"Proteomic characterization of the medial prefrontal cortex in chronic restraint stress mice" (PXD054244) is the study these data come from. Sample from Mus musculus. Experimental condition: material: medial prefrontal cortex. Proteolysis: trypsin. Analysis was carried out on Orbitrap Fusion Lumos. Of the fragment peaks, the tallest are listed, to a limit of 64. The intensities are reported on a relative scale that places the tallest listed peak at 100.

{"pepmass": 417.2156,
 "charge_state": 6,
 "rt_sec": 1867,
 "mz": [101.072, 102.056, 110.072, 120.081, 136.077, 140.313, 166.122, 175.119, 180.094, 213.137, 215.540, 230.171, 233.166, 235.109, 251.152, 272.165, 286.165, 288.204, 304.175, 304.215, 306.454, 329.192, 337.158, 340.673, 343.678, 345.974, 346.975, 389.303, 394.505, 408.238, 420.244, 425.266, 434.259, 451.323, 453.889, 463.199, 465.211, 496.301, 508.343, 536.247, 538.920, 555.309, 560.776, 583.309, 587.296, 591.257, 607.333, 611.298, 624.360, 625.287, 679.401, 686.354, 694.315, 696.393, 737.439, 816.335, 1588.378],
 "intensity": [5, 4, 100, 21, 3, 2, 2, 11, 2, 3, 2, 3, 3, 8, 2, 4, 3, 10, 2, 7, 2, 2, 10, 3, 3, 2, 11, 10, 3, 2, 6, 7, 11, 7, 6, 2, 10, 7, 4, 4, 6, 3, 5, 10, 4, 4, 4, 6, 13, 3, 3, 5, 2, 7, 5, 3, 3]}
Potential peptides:
1. (tmtpro)-EHDYRDEHLDFIQAHLR (0.99)
Mods: a TMTpro tag on the N-terminus; Elemental formula: C104[13C]7H165N31[15N]2O33; Calculated mass: 2497.2423 Da; Error: +3.0 ppm; Explained intensity: 60%; Backbone bonds with an ion: 12 of 16; Protein: Cytoplasmic dynein 1 light intermediate chain 2 (Dync1li2, Q6PDL0); Position in protein: 243-259; Measured neutral mass: 2497.250 Da; Residues whose order the peaks leave open: Y4-D6, H8-D10
Peak annotations: imm(Q) = 101.07, imm(E) = 102.06, imm(H) = 110.07, imm(F) = 120.08, imm(Y) = 136.08, y1 = 175.12, y3^2 = 213.14, int. HL = 251.15, b2^2 = 286.17, y2 = 288.20, y5-NH3^2 = 304.18, b3^2 = 343.68, y3-NH3 = 408.24, y3 = 425.27, b1 = 434.26, y4 = 496.30, b10^3 = 538.92, b6^2 = 560.78, y5-NH3 = 607.33, y5 = 624.36, b7^2 = 625.29, b3 = 686.35, y6 = 737.44